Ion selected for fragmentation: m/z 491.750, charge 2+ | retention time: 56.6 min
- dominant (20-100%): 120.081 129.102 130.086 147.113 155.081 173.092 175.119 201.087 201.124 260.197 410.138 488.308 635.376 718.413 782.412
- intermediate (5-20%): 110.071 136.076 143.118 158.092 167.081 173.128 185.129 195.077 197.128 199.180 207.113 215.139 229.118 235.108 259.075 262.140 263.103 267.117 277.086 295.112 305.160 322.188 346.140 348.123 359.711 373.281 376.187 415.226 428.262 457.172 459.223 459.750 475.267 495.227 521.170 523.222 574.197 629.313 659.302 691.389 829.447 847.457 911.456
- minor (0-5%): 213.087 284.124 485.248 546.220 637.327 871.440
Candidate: AEM[Oxidation]FDLIK - 99%
Modifications: oxidation on M3
Chemical formula: C44H71N9O14S
Monoisotopic mass: 981.4841 Da
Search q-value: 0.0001
Organism: Dehalobacter restrictus
Observed mass: 981.485 Da
Order not fixed by the main ion series: none
Fragment annotation:
  120.081 imm F
  129.102 y1-18
  130.086 y1-17
  147.113 y1
  173.092 a2
  201.087 b2
  201.124 internal-DL-28
  229.118 internal-DL
  235.108 internal-FD-28
  259.075 internal-EM[Oxidation]-18
  260.197 y2
  263.103 internal-FD
  267.117 internal-M[Oxidation]F-28
  277.086 internal-EM[Oxidation]
  284.124 b3-64
  295.112 internal-M[Oxidation]F
  348.123 b3
  373.281 y3
  376.187 internal-FDL
  410.138 internal-M[Oxidation]FD
  459.750 parent-64^2
  488.308 y4
  523.222 internal-M[Oxidation]FDL
  546.220 b5-64
  635.376 y5
  659.302 b6-64
  718.413 y6-64
  782.412 y6
  847.457 y7-64
  911.456 y7

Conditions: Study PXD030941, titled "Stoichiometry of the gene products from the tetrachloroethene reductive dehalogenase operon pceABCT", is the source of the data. The biological material was derived from Dehalobacter restrictus. Proteins were digested with trypsin. Spectra from Orbitrap Exploris 480, fragmentation method HCD.